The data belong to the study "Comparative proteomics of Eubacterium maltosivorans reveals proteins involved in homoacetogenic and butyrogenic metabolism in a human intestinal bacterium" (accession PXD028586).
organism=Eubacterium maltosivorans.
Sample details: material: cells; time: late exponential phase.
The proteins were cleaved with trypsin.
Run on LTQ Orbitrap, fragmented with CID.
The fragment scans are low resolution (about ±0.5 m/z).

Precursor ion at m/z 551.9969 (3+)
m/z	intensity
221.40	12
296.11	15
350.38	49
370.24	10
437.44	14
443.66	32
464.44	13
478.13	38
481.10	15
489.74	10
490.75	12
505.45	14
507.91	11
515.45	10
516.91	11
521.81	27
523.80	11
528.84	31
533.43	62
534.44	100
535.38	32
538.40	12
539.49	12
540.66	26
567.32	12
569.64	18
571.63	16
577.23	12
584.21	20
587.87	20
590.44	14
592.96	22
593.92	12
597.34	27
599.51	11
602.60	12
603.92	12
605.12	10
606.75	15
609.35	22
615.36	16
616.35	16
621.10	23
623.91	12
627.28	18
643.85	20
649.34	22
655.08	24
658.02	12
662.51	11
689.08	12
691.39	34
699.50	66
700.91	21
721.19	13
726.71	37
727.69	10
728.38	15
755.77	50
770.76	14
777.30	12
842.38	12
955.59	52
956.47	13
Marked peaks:
699.50: y7
350.38: y7(2+)
577.23: y11(2+)
691.39: y13(2+) +DL
755.77: y14(2+) +E
615.36: b6
728.38: b7 +I
955.59: b9 +KV
478.13: b9(2+)
597.34: b6-18
956.47: b9+i
Plausible peptides:
1) SGEDLLIKVPVGTVVK (almost certain, 99%)
PTMs: none
Error: -1.5 ppm
Intensity explained: 27%
Backbone bonds with an ion: 6 of 15
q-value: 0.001
Taxon: Eubacterium maltosivorans